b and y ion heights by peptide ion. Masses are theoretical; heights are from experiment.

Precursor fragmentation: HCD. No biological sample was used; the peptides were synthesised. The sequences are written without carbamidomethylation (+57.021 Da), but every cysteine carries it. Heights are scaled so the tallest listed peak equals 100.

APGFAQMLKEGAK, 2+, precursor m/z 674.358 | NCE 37
147.113 43 y1
169.097 47 b2
218.150 14 y2
226.119 67 b3
275.171 55 y3
373.187 79 b4
404.214 69 y4
444.224 29 b5
452.750 4 y8^2+
488.268 15 y9^2+
532.309 71 y5
561.802 16 y10^2+
572.283 9 b6
590.313 21 y11^2+
638.840 93 y12^2+
645.393 59 y6
703.323 3 b7
776.433 85 y7
816.407 6 b8
904.492 56 y8
975.529 100 y9
1122.598 20 y10
1130.566 10 b11
1179.619 83 y11
1276.672 7 y12

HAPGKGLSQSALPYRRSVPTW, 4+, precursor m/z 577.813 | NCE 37
205.097 10 y1
209.103 100 b2
274.651 5 b6^2+
306.145 5 y2
331.193 6 b7^2+
363.178 7 b4
403.198 14 y3
491.272 3 b5
548.294 4 b6
574.315 3 b12^2+
581.312 6 y9^2+
637.854 5 y10^2+
649.358 12 y17^3+
668.369 8 b19^3+
673.372 14 y11^2+
700.716 41 y19^3+
716.888 53 y12^2+
724.396 10 y20^3+
745.399 3 y6
780.918 24 y13^2+
824.434 74 y14^2+
880.976 19 y15^2+
909.487 78 y16^2+
973.534 11 y17^2+
1002.050 28 b19^2+

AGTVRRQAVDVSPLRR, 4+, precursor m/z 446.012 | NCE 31
175.119 25 y1
271.182 10 y4^2+
314.698 5 y5^2+
321.196 5 b6^2+
364.232 85 y6^2+
446.581 25 b13^3+
506.799 5 y9^2+
527.791 100 b10^2+
536.309 10 b15^3+
541.357 5 y4
577.325 10 b11^2+
620.841 5 b12^2+

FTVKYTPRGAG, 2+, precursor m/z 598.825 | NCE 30
249.123 25 b2
348.192 1 b3
425.233 37 y8^2+
457.252 14 y5
474.767 29 y9^2+
476.287 4 b4
497.279 3 b8^2+
525.291 21 y10^2+
525.790 10 b9^2+
558.299 36 y6
561.309 4 b10^2+
639.350 7 b5
721.363 100 y7
740.398 3 b6
849.458 52 y8
948.526 22 y9